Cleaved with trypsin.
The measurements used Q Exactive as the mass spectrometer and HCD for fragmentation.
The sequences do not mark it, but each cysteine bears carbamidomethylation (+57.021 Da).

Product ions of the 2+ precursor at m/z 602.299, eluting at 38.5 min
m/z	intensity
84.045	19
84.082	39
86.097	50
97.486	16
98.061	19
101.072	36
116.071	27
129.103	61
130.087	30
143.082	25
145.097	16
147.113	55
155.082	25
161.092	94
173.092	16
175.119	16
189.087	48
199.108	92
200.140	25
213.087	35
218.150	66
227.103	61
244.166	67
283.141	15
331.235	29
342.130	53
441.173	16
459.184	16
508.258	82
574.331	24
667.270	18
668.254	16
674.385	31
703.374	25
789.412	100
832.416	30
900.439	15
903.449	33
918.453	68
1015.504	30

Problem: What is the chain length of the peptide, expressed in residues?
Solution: A total of 12 residues.

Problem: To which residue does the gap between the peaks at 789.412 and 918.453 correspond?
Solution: The gap is 129.041, which matches glutamate (E), residue mass 129.043.

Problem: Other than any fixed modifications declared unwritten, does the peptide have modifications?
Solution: No, none.

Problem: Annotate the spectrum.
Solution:
147.113 y1
218.150 y2
331.235 y3
674.385 y7
789.412 y8
918.453 y9
1015.504 y10
508.258 y10 2+
189.087 b2
129.103 y1-H2O
130.087 y1-NH3
200.140 y2-H2O
900.439 y9-H2O
161.092 a2
199.108 PE-CO internal
227.103 PE internal
342.130 PED internal
84.045 immonium E-H2O
84.082 immonium K-NH3
86.097 immonium L/I

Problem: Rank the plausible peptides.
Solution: TSPEDANSAIAK - 99%

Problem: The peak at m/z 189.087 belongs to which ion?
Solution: Identity of m/z 189.087: b2 - the first 2 residues (TS), charge 1+.

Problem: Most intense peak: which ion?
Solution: The ion observed at m/z 789.412 is y8. It represents the last 8 residues (DANSAIAK), charge 1+.

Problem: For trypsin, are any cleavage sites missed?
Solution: There are none.

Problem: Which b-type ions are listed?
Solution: b2.